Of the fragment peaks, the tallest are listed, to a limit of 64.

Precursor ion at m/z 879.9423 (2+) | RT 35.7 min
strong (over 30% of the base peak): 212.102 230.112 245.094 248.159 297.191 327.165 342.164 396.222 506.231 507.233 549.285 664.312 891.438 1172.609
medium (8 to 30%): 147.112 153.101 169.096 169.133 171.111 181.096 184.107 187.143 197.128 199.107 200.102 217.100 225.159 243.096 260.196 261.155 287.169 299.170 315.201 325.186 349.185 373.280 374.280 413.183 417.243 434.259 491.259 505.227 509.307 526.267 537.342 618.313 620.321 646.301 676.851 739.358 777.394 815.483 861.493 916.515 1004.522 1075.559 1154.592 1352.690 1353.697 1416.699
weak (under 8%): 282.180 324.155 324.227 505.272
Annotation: {"147.112": "y1 +K", "248.159": "y2 +T", "434.259": "y4 +SV", "549.285": "y5 +D", "664.312": "y6 +N[+0.9840]", "777.394": "y7 +I", "891.438": "y8 +N", "1004.522": "y9 +I", "1075.559": "y10 +A", "1172.609": "y11 +P", "1416.699": "y13 +PM[+15.9949]", "230.112": "b3 +AGT", "646.301": "y6-H2O", "1154.592": "y11-H2O", "212.102": "b3-H2O", "325.186": "b4-H2O", "282.180": "int PAI", "299.170": "int AIN", "396.222": "int PAIN", "413.183": "int PM[+15.9949]PA", "509.307": "int PAINI", "526.267": "int PM[+15.9949]PAI"}
Top hit: AGTLPM[+15.9949]PAININ[+0.9840]DSVTK - near certain, 98%
Mods: oxidation on M6 and deamidation on N12
Chemical formula: C75H127N19O27S
Matched intensity: 45%
Cleavages seen: 12 of 16
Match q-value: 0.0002
Source protein: Adenosylhomocysteinase (ahcY, A5FJK3)
Location: 176-192
Measured neutral mass: 1757.870 Da
Order not fixed by the main ion series: A1-T3, P5-M6, S14-V15

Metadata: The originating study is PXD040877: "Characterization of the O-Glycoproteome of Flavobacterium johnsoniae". Taxonomy: Flavobacterium johnsoniae UW101. Sample details: strain: UW101; material: soluble fraction; extract: SDS-PAGE gel bands, trypsin digest. Proteins were subjected to digestion with trypsin. Instrument | Orbitrap Fusion Lumos.